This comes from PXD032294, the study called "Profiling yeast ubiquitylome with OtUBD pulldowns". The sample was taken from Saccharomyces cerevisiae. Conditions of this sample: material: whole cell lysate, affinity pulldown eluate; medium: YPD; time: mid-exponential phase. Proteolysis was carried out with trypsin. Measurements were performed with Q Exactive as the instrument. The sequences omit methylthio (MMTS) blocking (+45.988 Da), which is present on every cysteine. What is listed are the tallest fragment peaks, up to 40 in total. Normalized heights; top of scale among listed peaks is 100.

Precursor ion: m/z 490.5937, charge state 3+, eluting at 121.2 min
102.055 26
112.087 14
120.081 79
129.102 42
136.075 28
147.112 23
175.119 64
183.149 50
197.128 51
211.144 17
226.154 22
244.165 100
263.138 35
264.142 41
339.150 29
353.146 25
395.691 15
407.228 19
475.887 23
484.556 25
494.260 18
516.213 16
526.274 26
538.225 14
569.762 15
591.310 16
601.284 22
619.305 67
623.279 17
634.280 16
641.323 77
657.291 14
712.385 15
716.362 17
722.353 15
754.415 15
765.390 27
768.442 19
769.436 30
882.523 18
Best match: KVDFEPIFSYPK [high, 99%]
Modified residues: none; Calculated mass: 1468.7602 Da; Precursor mass error: -0.6 ppm; Backbone bonds with an ion: 7 of 11; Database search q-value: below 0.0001; Order not shown by the fragments: K1-E5
Fragment assignments: y1 at 147.112, y2 at 244.165, y3 at 407.228, y4 at 494.260, y5 at 641.323, y6 at 754.415, b5 at 619.305, b6 at 716.362, y1-H2O at 129.102, y2-H2O at 226.154, b2-NH3 at 211.144, a5 at 591.310, imm. E at 102.055, imm. F at 120.081, imm. Y at 136.075